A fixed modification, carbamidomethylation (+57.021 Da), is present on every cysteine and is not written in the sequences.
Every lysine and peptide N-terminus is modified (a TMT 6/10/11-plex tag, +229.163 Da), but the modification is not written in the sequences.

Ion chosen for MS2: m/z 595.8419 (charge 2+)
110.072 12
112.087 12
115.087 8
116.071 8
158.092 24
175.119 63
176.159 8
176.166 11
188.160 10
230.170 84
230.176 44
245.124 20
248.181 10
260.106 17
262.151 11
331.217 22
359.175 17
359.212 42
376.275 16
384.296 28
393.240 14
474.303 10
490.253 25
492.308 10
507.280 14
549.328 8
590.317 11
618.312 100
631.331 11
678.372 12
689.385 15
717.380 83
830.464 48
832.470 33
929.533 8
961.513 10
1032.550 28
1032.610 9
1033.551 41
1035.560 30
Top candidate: EMQVLVSR
Conf.: 99%
Chemical formula: C48[13C]4H92N13[15N]O15S | Error: +0.1 ppm | Bond coverage: 7 of 7 | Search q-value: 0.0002 | From protein: Bcl-2-like protein 1 (BCL2L1, Q07817) | Measured neutral mass: 1189.669 Da
Peak assignments:
110.072 12 n/a
112.087 12 imm R-17
115.087 8 n/a
116.071 8 n/a
158.092 24 y1-17
175.119 63 y1
176.159 8 n/a
176.166 11 n/a
188.160 10 n/a
230.170 84 tag ion
230.176 44 n/a
245.124 20 y2-17
248.181 10 n/a
260.106 17 internal MQ
262.151 11 y2
331.217 22 a1
359.175 17 internal MQV
359.212 42 b1
376.275 16 n/a
384.296 28 n/a
393.240 14 n/a
474.303 10 y4
490.253 25 b2
492.308 10 n/a
507.280 14 n/a
549.328 8 n/a
590.317 11 a3
618.312 100 b3
631.331 11 n/a
678.372 12 n/a
689.385 15 a4
717.380 83 b4
830.464 48 b5
832.470 33 y7
929.533 8 b6
961.513 10 n/a
1032.550 28 n/a
1032.610 9 n/a
1033.551 41 n/a
1035.560 30 n/a

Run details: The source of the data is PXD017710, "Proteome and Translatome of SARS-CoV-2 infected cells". Material from Homo sapiens was analysed. Sample details: run type: fraction series; material: cells; fraction: 4. Enzymatic digestion was performed using trypsin. MS/MS on Q Exactive HF, fragmentation by HCD.